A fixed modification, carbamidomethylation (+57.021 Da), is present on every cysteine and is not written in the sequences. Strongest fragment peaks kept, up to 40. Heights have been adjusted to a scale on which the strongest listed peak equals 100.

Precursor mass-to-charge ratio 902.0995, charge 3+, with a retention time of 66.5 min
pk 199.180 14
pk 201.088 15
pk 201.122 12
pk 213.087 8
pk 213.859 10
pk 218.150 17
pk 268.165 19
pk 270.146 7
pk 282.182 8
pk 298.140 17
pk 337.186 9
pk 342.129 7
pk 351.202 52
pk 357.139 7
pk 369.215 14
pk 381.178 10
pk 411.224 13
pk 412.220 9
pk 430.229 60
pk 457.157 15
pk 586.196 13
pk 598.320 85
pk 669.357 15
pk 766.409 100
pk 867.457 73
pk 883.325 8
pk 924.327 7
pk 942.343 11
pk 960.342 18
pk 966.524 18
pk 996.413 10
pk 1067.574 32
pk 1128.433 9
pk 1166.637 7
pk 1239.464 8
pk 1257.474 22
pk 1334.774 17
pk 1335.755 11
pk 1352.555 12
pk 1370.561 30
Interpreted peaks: 218.150 -> y2+; 430.229 -> y4+; 598.320 -> y6+; 669.357 -> y7+; 766.409 -> y8+; 867.457 -> y9+; 966.524 -> y10+; 1067.574 -> y11+; 1166.637 -> y12+; 201.088 -> b2+; 960.342 -> b9+; 1128.433 -> b11+; 1257.474 -> b12+; 1370.561 -> b13+; 201.122 -> y2-NH3+; 412.220 -> y4-H2O+; 357.139 -> b4-H2O+; 1239.464 -> b12-H2O+; 1352.555 -> b13-H2O+; 213.087 -> internal PD; 268.165 -> internal PAV; 270.146 -> internal TPA; 282.182 -> internal LPA; 298.140 -> internal EPA; 337.186 -> internal PAPA; 342.129 -> internal PDE; 369.215 -> internal PAVT; 381.178 -> internal PAPD; 411.224 -> internal PAEL; 457.157 -> internal PDED; 586.196 -> internal PDEDE
Top hit: AESSPDEDEPAELPAVTVTPAPAPDAK
Confidence: 99%
Formula: C116H182N28O46
Monoisotopic mass: 2703.2763 Da
Precursor mass error: +0.1 ppm
Backbone bonds with an ion: 14 of 26
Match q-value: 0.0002
Species: Mus musculus
Neutral mass: 2703.277 Da
Residues the ladder does not order: A1-E2, S3-E9, P10-A11, P14-A15, P22-A23, P24-D25, A26-K27

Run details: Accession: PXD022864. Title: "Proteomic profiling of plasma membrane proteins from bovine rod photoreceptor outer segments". Organisms in this study: Bos taurus and Mus musculus. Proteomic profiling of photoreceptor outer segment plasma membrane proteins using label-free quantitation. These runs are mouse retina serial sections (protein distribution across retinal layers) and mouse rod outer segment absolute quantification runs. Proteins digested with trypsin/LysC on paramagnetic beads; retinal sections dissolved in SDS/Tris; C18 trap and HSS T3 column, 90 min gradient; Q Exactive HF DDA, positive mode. Sample conditions: material: retina serial section; section number: 2. Digestion was done with trypsin. Instrument = Q Exactive HF; fragmentation = HCD.